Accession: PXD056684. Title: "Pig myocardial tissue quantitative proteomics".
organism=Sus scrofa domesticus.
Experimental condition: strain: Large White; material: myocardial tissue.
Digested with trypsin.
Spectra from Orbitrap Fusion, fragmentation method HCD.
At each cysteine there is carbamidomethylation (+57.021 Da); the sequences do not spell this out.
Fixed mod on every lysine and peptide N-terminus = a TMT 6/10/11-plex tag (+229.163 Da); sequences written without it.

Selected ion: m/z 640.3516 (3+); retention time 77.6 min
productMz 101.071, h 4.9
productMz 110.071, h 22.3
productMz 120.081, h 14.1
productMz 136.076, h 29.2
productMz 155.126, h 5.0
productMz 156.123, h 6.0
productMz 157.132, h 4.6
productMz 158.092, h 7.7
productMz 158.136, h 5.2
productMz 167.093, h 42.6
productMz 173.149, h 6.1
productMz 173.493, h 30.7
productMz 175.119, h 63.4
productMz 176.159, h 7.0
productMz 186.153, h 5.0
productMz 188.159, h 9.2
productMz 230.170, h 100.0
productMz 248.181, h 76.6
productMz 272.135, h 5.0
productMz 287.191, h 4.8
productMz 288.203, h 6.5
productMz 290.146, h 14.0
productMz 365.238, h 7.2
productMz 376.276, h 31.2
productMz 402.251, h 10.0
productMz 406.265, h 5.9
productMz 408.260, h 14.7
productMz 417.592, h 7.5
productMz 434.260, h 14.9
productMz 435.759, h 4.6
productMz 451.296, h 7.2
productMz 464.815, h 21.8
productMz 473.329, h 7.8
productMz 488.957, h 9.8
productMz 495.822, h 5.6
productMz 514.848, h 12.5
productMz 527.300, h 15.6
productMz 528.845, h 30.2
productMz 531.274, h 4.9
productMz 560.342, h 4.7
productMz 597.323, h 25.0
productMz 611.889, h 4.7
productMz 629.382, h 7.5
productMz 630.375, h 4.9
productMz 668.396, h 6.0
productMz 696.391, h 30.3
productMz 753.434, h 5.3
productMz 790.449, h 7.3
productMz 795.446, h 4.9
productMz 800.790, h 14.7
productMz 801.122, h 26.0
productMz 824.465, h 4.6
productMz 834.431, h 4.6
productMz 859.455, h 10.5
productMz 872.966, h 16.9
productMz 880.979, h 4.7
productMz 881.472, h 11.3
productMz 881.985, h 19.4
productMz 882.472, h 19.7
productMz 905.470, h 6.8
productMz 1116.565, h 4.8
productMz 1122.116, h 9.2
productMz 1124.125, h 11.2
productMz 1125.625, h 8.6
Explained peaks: 101.071 -> imm. Q, 120.081 -> imm. F, 136.076 -> imm. Y, 158.092 -> y1-NH3, 175.119 -> y1, 230.170 -> tag ion, 272.135 -> y2-H2O, 287.191 -> b1, 290.146 -> y2, 402.251 -> y5++, 406.265 -> a2, 434.260 -> b2, 597.323 -> b3, 629.382 -> int. GVKN[+0.9840], 630.375 -> y3-NH3, 668.396 -> a4, 696.391 -> b4, 859.455 -> b5, 872.966 -> b11++, 1116.565 -> b7
Top hit: GFYVYQEGVKN[+0.9840]R (0.99)
Mods: deamidation on N11 | Monoisotopic mass: 1918.0354 Da | Error: -1.3 ppm | Cleavages seen: 8 of 11 | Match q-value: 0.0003 | Observed mass: 1918.033 Da | Order not shown by the fragments: Q6-E7, G8-K10